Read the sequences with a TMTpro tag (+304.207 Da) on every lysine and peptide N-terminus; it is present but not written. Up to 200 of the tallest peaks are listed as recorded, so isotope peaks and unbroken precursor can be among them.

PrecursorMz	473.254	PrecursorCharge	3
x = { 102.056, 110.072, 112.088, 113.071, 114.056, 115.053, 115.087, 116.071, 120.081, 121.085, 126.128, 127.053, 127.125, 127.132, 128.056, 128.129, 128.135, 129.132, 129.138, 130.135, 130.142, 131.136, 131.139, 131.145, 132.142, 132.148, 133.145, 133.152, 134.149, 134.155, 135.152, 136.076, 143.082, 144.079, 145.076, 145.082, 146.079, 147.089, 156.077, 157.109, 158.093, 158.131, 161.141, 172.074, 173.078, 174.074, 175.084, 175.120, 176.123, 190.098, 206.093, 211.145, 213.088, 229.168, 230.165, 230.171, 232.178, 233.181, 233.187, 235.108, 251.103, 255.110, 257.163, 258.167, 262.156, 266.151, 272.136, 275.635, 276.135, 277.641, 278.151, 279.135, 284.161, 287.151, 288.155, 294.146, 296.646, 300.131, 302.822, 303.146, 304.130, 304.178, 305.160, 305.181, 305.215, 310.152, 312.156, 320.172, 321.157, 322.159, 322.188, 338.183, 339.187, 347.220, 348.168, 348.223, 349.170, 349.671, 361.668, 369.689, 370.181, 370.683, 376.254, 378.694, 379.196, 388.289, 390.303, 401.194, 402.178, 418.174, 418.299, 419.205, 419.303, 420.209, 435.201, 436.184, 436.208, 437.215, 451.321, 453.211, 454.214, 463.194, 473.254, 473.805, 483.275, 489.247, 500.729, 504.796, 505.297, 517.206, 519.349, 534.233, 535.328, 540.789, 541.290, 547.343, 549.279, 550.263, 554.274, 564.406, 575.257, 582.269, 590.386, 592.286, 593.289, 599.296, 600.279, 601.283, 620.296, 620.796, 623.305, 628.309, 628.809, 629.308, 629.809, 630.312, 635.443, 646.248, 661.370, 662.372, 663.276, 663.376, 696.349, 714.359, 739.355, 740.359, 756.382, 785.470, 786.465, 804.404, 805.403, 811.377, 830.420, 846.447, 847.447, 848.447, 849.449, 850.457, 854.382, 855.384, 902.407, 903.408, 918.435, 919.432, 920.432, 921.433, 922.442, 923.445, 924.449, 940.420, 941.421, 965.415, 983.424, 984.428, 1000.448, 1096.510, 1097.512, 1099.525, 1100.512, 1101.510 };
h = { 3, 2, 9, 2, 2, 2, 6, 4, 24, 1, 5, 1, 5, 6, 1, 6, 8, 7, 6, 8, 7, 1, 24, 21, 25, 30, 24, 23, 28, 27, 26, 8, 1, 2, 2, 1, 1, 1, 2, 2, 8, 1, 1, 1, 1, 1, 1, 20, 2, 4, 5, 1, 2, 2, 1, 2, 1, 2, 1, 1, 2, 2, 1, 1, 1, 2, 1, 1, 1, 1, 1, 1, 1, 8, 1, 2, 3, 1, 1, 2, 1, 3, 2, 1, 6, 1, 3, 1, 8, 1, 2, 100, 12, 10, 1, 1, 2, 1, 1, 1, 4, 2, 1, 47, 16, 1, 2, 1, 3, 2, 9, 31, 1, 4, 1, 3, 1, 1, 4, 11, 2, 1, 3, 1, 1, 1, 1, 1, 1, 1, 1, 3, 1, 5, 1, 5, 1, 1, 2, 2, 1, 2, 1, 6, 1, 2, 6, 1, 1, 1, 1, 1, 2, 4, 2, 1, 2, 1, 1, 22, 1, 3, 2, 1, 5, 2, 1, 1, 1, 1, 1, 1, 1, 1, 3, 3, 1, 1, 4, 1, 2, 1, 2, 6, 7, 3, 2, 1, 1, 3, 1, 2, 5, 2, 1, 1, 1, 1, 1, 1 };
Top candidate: LEDFRDYR, probability 0.99
Modified residues: only the fixed ones; Formula: C57[13C]7H97N15[15N]2O19; Calculated mass: 1416.7322 Da; Cleavages seen: 7 of 7
Ions assigned:
mz,ion
102.056,imm E
112.088,imm R-NH3
120.081,imm F
121.085,imm F 13C
126.128,tag reporter
127.125,tag reporter
127.132,tag reporter
128.129,tag reporter
128.135,tag reporter
129.132,tag reporter
129.138,tag reporter
130.135,tag reporter
130.142,tag reporter
131.136,tag reporter
131.139,tag reporter
131.145,tag reporter
132.142,tag reporter
132.148,tag reporter
133.145,tag reporter
133.152,tag reporter
134.149,tag reporter
134.155,tag reporter
135.152,tag reporter
136.076,imm Y
157.109,y1-H2O
158.093,y1-NH3
175.120,y1
176.123,y1 13C
272.136,int RD
296.646,y4-NH3++
304.178,int FR
305.160,y4++
305.181,int FR 13C
305.215,tag ion
320.172,y2-H2O
321.157,y2-NH3
322.159,y2-NH3 13C
338.183,y2
339.187,y2 13C
369.689,y5-H2O++
370.181,y5-NH3++
370.683,y5-NH3++ 13C
378.694,y5++
379.196,y5++ 13C
390.303,a1
418.299,b1
419.205,int DFR
419.303,b1 13C
420.209,int DFR 13C
435.201,y3-H2O
436.184,y3-NH3
436.208,y6++
453.211,y3
454.214,y3 13C
473.254,p+++
483.275,b5++
500.729,y7++
519.349,a2
534.233,int DFRD
540.789,b6++
541.290,b6++ 13C
547.343,b2
582.269,int FRDY
592.286,y4-NH3
593.289,y4-NH3 13C
662.372,b3
663.376,b3 13C
739.355,y5-NH3
740.359,y5-NH3 13C
756.382,y5
854.382,y6-NH3
855.384,y6-NH3 13C
983.424,y7-NH3
984.428,y7-NH3 13C
1000.448,y7

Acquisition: The sample comes from Mus musculus. Liver fractions run on short gels, in-gel trypsin digestion, TMT 18-plex labelling, pooled, basic pH reverse-phase offline fractionation, nano C18 acidic LC-MS/MS (90 min) in data-dependent HCD mode. Sample conditions: run type: fraction series; material: liver; fraction: 31. Protein digestion was performed with trypsin. MS instrument: Orbitrap Exploris 480 | fragmentation: HCD.